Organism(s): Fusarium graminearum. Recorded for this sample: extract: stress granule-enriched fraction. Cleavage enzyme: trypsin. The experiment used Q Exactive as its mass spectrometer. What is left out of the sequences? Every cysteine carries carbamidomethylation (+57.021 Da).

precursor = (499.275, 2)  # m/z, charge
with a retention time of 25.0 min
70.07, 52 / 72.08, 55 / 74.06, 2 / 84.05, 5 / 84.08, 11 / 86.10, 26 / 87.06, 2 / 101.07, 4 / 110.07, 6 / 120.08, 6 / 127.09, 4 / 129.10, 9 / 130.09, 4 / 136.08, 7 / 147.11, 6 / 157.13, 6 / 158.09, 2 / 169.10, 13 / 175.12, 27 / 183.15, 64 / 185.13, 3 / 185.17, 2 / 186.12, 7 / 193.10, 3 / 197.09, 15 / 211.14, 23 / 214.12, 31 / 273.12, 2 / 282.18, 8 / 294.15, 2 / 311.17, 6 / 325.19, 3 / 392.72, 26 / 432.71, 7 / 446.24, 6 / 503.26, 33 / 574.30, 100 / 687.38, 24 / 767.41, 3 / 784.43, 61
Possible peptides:
1. VNPIAGGVDR | near certain
PTMs: none
Molecular formula: C42H72N14O14
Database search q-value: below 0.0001
Protein: Glycylpeptide N-tetradecanoyltransferase (NMT1, Q4I061)
Marked peaks:
70.07, 52 immonium P / 72.08, 55 immonium V / 74.06, 2 ? / 84.05, 5 ? / 84.08, 11 ? / 86.10, 26 immonium L/I / 87.06, 2 immonium N / 101.07, 4 ? / 110.07, 6 ? / 120.08, 6 ? / 127.09, 4 ? / 129.10, 9 ? / 130.09, 4 ? / 136.08, 7 ? / 147.11, 6 ? / 157.13, 6 internal-IA-CO / 158.09, 2 y1-NH3 / 169.10, 13 ? / 175.12, 27 y1 / 183.15, 64 internal-PI-CO / 185.13, 3 internal-IA / 185.17, 2 ? / 186.12, 7 a2 / 193.10, 3 ? / 197.09, 15 b2-NH3 / 211.14, 23 internal-PI / 214.12, 31 b2 / 273.12, 2 y2-NH3 / 282.18, 8 internal-PIA / 294.15, 2 b3-NH3 / 311.17, 6 b3 / 325.19, 3 internal-NPI / 392.72, 26 y8(2+) / 432.71, 7 ? / 446.24, 6 y4 / 503.26, 33 y5 / 574.30, 100 y6 / 687.38, 24 y7 / 767.41, 3 y8-NH3 / 784.43, 61 y8